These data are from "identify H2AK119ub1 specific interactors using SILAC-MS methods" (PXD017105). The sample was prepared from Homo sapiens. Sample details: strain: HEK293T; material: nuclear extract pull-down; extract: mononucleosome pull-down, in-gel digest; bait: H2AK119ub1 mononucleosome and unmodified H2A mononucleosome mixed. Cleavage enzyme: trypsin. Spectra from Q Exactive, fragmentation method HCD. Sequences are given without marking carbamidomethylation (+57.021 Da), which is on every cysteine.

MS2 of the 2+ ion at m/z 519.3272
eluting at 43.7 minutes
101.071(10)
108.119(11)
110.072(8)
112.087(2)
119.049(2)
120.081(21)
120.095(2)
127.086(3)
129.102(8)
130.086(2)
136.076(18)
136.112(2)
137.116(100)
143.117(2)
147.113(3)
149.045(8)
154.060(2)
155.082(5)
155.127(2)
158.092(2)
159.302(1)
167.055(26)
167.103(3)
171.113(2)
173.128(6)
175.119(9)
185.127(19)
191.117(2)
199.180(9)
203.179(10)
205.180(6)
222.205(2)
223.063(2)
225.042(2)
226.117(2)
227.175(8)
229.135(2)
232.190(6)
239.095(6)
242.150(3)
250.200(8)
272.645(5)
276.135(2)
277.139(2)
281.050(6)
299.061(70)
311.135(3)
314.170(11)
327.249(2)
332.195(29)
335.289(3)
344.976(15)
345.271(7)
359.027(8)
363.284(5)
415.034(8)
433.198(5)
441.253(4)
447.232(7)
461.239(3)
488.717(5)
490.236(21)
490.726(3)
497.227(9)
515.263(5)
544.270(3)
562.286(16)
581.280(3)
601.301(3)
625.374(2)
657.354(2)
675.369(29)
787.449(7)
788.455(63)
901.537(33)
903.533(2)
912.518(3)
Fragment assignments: y6 = 788.455 | y7 = 901.537 | y2 = 332.195 | y5 = 675.369 | F immonium = 120.081 | y1 = 185.127 | y4 = 562.286 | b2 = 250.200 | b3-H2O = 345.271 | b2-H2O = 232.190 | b3 = 363.284 | y4-H2O^2 = 272.645 | y3 = 461.239 | y4-H2O = 544.270 | a3 = 335.289 | a2 = 222.205 | y5-H2O = 657.354
Top hit: K(+8.01)LLLTEFR(+10.01) (confidence 0.99)
Modifications: a heavy SILAC label on K1 and a heavy SILAC label on R8 | Chemical formula: C36[13C]12H82N6[15N]6O12 | Share of listed intensity explained: 34% | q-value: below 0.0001 | From protein: Nibrin (NBN, O60934) | Residues: 653-660 | Measured neutral mass: 1036.640 Da